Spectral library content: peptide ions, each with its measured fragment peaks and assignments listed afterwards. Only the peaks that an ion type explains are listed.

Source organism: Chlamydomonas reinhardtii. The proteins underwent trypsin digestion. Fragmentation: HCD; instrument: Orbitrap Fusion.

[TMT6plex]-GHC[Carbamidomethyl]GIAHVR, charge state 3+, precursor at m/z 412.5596
110.071 36 H immonium
112.087 19 R-NH3 immonium
133.043 18 C(cam) immonium
158.092 19 y1-NH3
175.119 100 y1
212.629 8 b2²⁺
230.170 57 intact tag
287.192 26 b1
298.189 9 y5²⁺
321.158 8 b4²⁺
396.259 9 a2
404.212 24 b6-H2O²⁺
424.251 23 b2
482.281 26 y4
652.393 10 y6
Confidence in the match: 98%

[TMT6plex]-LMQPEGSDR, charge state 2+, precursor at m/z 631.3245
158.092 12 y1-NH3
175.119 88 y1
230.171 99 intact tag
273.118 10 y2-NH3
315.259 34 a1
343.255 59 b1
355.159 8 int(QPE)
417.170 8 y4-NH3
434.199 45 y4
474.296 42 b2
486.182 10 int(PEGSD)
574.360 20 a3
585.330 9 b3-NH3
602.355 100 b3
622.322 23 precursor-H2O²⁺
643.267 20 y6-NH3
660.294 66 y6
788.355 25 y7
828.447 49 b5
868.448 9 b6-NH3
885.462 15 b6
919.394 93 y8
1087.531 74 b8
Confidence in the match: 99%

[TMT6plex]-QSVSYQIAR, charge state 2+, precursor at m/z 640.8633
136.076 31 Y immonium
158.092 19 y1-NH3
175.119 55 y1
230.171 100 intact tag
330.237 15 a1
358.229 27 b1
445.267 14 b2
544.333 19 b3
631.363 58 b4
737.399 12 y6
794.429 11 b5
836.464 18 y7
922.483 56 b6
1035.570 18 b7
1106.601 30 b8
Confidence in the match: 99%

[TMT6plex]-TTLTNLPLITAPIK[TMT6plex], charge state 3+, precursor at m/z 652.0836
183.149 13 int(LP-CO)
211.144 14 int(LP)
230.170 7 intact tag
293.711 12 y3²⁺
324.228 4 int(LPL)
376.276 26 y1
425.277 3 int(PLIT)
432.266 3 b2
489.359 7 y2
545.351 6 b3
586.413 100 y3
628.384 3 b4-H2O
646.395 6 b4
657.452 14 y4
742.431 4 b5-H2O
758.499 24 y5
760.442 55 b5
871.583 8 y6
873.525 86 b6
984.657 2 y7
1066.628 2 b8-NH3
1081.711 4 y8
1083.668 22 b8
1196.745 3 b9
Confidence in the match: 99%

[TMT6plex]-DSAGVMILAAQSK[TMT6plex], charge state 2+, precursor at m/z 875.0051
230.171 67 intact tag
345.197 38 b1
376.276 33 y1
404.233 10 a2
432.230 25 b2
463.308 43 y2
475.273 16 a3
503.266 25 b3
532.296 4 a4
560.287 45 b4
574.345 5 y3-NH3
591.367 37 y3
631.363 30 a5
659.358 81 b5
662.405 52 y4
733.443 66 y5
762.408 8 a6
790.399 100 b6
846.527 69 y6
866.002 23 precursor-H2O²⁺
866.498 35 precursor-NH3²⁺
903.483 82 b7
959.611 31 y7
1016.569 58 b8
1087.602 46 b9
1090.652 53 y8
1158.639 23 b10
1189.731 10 y9
1246.746 23 y10
1286.688 14 b11
1373.729 4 b12
1404.801 14 y12
Confidence in the match: 99%